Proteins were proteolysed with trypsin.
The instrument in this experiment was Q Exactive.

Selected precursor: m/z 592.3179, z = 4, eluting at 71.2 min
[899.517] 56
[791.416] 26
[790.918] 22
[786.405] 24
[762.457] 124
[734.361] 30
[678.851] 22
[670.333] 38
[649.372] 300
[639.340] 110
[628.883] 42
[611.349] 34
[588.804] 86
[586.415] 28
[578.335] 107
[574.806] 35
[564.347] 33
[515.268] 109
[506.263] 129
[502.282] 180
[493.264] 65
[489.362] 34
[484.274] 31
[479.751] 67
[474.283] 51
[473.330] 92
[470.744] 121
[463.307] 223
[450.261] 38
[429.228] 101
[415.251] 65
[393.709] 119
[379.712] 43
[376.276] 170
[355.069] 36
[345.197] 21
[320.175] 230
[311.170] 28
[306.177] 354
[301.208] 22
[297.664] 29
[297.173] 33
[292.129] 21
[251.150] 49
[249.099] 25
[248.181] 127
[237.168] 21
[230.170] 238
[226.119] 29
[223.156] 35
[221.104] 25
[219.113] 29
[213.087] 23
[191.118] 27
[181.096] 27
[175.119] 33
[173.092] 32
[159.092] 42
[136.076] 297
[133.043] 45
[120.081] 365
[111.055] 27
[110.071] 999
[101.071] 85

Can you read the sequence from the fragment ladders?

Neutral precursor mass: 2365.242 Da, from m/z 592.3179 at charge 4+.

y series, read from the C-terminus, beginning at water plus a proton (19.018):
y1 376.276: +357.258 = K(+229.16)
y2 463.307: +87.031 = S
y3 578.335: +115.028 = D
y4 649.372: +71.037 = A
y5 762.457: +113.085 = L/I
y6 899.517: +137.060 = H
Gap from the last y ion to MH+: 1466.73 = a gap that this step does not resolve

b fragments, read from the N-terminus, starting with one proton (1.007):
b1 301.208: +300.201 = A with the terminal +229.16
b2 415.251: +114.043 = N
b3 502.282: +87.031 = S
b4 639.340: +137.058 = H
b5 786.405: +147.065 = F

From b 786.405, y 899.517 and the neutral mass: 681.34 = a gap that this step does not resolve

Result: (tmt)-ANSHF[681.34 Da]HLADSK(tmt), incomplete where a mass is shown. Read L as L or I.

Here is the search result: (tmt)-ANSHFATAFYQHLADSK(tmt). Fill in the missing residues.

The gap of 681.34 is ATAFYQ, calculated 681.312.
Calculated mass 2365.222 Da; observed 2365.242 Da.

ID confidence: high, 90%
Labelled peaks: 110.071 = Imm-H, 120.081 = Imm-F, 649.372 = y4, 136.076 = Imm-Y, 230.170 = tag ion, 320.175 = b4^2, 463.307 = y2, 502.282 = b3, 376.276 = y1, 506.263 = b8-H2O^2, 762.457 = y5, 470.744 = b7-H2O^2, 393.709 = b5^2, 639.340 = b4, 515.268 = b8^2, 578.335 = y3, 429.228 = b6^2, 588.804 = b9^2, 101.071 = Imm-Q, 479.751 = b7^2, 415.251 = b2, 899.517 = y6, 474.283 = a3, 251.150 = internal HL, 450.261 = y6^2, 670.333 = b10^2, 223.156 = internal HL-CO, 611.349 = a4, 173.092 = internal AT, 484.274 = b3-H2O, 734.361 = b11^2, 219.113 = internal FA, 311.170 = b4-H2O^2, 191.118 = internal FA-CO, 791.416 = y12^2 M+1, 786.405 = b5, 790.918 = y12^2, 301.208 = b1, 292.129 = internal YQ